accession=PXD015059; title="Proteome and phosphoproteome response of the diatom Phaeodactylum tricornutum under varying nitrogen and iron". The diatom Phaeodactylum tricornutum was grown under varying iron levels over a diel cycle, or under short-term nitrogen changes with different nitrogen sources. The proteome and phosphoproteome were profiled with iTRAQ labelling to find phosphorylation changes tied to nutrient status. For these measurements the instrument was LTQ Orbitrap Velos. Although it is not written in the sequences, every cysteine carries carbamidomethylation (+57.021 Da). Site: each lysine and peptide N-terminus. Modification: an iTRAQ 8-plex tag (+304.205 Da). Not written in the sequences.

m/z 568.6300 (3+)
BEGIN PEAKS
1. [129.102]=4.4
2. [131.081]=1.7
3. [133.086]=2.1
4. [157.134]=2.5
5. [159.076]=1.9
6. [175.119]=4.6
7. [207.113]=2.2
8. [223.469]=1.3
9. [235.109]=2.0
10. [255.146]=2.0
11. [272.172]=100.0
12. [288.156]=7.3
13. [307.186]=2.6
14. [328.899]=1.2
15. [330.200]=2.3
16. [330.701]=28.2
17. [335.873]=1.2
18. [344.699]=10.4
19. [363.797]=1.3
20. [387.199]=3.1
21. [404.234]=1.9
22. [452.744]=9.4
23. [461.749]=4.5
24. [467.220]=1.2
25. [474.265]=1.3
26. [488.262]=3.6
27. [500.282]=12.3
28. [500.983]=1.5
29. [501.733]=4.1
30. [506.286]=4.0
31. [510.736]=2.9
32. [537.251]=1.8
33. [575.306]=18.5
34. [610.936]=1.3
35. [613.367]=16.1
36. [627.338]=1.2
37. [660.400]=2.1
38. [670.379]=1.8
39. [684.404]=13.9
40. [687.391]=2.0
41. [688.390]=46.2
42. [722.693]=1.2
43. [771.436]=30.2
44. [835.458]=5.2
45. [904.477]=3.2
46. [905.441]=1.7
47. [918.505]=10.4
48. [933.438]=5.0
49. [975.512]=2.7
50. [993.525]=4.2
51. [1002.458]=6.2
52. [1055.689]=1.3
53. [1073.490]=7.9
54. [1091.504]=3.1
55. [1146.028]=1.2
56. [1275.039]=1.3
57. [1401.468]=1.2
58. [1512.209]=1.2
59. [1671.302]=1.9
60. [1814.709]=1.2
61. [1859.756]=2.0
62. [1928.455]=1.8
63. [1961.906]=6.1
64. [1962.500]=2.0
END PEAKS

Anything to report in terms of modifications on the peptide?
Yes, phosphorylation on S3.

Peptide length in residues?
A total of 12 residues.

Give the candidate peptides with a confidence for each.
SNS[Phospho]LFSALLDPR (confidence 90%); alternatively S[Phospho]NSLFSALLDPR (confidence 5%)

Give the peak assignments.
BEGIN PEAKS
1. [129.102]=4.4 unassigned
2. [131.081]=1.7 int SA-CO
3. [133.086]=2.1 unassigned
4. [157.134]=2.5 unassigned
5. [159.076]=1.9 int SA
6. [175.119]=4.6 y1
7. [207.113]=2.2 int FS-CO
8. [223.469]=1.3 unassigned
9. [235.109]=2.0 int FS
10. [255.146]=2.0 y2-NH3
11. [272.172]=100.0 y2
12. [288.156]=7.3 unassigned
13. [307.186]=2.6 y5(2+)
14. [328.899]=1.2 unassigned
15. [330.200]=2.3 unassigned
16. [330.701]=28.2 unassigned
17. [335.873]=1.2 unassigned
18. [344.699]=10.4 unassigned
19. [363.797]=1.3 unassigned
20. [387.199]=3.1 y3
21. [404.234]=1.9 unassigned
22. [452.744]=9.4 unassigned
23. [461.749]=4.5 unassigned
24. [467.220]=1.2 unassigned
25. [474.265]=1.3 unassigned
26. [488.262]=3.6 unassigned
27. [500.282]=12.3 y4
28. [500.983]=1.5 unassigned
29. [501.733]=4.1 unassigned
30. [506.286]=4.0 b2
31. [510.736]=2.9 unassigned
32. [537.251]=1.8 unassigned
33. [575.306]=18.5 b3-H3PO4
34. [610.936]=1.3 unassigned
35. [613.367]=16.1 y5
36. [627.338]=1.2 unassigned
37. [660.400]=2.1 unassigned
38. [670.379]=1.8 unassigned
39. [684.404]=13.9 y6
40. [687.391]=2.0 unassigned
41. [688.390]=46.2 b4-H3PO4
42. [722.693]=1.2 unassigned
43. [771.436]=30.2 y7
44. [835.458]=5.2 b5-H3PO4
45. [904.477]=3.2 unassigned
46. [905.441]=1.7 a5
47. [918.505]=10.4 y8
48. [933.438]=5.0 b5
49. [975.512]=2.7 unassigned
50. [993.525]=4.2 b7-H3PO4
51. [1002.458]=6.2 b6-H2O
52. [1055.689]=1.3 unassigned
53. [1073.490]=7.9 b7-H2O
54. [1091.504]=3.1 b7
55. [1146.028]=1.2 unassigned
56. [1275.039]=1.3 unassigned
57. [1401.468]=1.2 unassigned
58. [1512.209]=1.2 unassigned
59. [1671.302]=1.9 unassigned
60. [1814.709]=1.2 unassigned
61. [1859.756]=2.0 unassigned
62. [1928.455]=1.8 unassigned
63. [1961.906]=6.1 unassigned
64. [1962.500]=2.0 unassigned
END PEAKS